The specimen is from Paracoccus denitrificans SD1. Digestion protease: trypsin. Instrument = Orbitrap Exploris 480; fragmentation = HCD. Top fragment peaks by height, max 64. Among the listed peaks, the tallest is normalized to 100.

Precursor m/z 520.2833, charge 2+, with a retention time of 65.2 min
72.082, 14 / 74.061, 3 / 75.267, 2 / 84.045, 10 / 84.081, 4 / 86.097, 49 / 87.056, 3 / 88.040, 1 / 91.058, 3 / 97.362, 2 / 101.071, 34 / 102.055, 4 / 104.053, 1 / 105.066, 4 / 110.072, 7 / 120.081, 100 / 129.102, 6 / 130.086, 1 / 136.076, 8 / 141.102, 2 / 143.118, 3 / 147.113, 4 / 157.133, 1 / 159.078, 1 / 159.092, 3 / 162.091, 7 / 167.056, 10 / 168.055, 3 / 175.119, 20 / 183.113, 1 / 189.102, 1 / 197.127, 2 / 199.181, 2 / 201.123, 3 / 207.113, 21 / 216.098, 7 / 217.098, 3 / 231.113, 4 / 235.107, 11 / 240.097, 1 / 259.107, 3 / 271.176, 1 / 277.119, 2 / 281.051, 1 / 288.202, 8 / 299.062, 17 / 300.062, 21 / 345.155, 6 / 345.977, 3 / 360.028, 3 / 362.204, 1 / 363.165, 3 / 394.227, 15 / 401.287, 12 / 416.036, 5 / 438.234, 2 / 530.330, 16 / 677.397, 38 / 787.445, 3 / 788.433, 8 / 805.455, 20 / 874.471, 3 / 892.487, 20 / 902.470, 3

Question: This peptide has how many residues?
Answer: Residues: 8.

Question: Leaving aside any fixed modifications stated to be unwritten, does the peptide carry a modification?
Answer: No.

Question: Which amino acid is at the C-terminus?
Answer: Arginine, symbol R.

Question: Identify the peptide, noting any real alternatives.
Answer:
1) FSQFELLR, probability 99%

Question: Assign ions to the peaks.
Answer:
immonium E-H2O	84.045
immonium L/I	86.097
immonium Q	101.071
immonium E	102.055
immonium F	120.081
y1	175.119
a2	207.113
int(SQ)	216.098
b2-H2O	217.098
b2	235.107
int(FE-H2O)	259.107
y2-NH3	271.176
int(FE)	277.119
y2	288.202
b3-H2O	345.155
b3	363.165
y6-H2O(2+)	394.227
y3	401.287
y7-NH3(2+)	438.234
y4	530.330
y5	677.397
y6-H2O	787.445
y6-NH3	788.433
y6	805.455
y7-H2O	874.471
y7	892.487

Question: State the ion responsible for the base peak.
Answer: The signal at m/z 120.081 is annotated immonium F: the immonium ion of phenylalanine.